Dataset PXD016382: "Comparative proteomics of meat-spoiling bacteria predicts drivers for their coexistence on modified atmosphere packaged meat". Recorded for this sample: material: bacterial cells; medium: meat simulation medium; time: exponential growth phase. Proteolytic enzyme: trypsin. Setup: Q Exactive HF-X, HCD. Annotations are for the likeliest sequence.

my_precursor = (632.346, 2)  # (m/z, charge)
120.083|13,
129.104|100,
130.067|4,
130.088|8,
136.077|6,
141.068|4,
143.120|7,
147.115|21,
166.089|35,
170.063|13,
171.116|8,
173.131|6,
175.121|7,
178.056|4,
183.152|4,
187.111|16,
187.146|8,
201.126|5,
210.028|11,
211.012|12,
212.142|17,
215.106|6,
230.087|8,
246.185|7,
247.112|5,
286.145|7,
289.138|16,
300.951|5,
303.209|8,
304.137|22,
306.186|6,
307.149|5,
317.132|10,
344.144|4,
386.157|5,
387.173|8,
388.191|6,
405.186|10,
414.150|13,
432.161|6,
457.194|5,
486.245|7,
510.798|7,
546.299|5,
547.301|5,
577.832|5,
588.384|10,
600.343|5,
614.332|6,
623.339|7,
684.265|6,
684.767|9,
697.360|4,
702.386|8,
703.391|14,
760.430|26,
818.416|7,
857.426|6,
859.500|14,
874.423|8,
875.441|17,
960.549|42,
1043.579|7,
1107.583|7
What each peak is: y1 147.115, y2 246.185, y5 588.384, y7 760.430, y8 859.500, y9 960.549, y10 1107.583, b2 304.137, b3 405.186, y1-NH3 130.088, b3-H2O 387.173, b4-H2O 486.245, a1 129.104, prec-CH4SO^2+ 600.343, prec-H2O^2+ 623.339, int TV-CO 173.131, int TV 201.126
Proposed sequence: (+57.02)-VM(+15.99)TVGDTQLVK (prob. 85%)
PTMs: carbamidomethylation on the N-terminus and oxidation on M2 | Elemental formula: C53H94N14O19S | Monoisotopic mass: 1262.6540 Da | Intensity explained: 43% | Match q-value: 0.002 | Order not fixed by the main ion series: G5-D6, T7-L9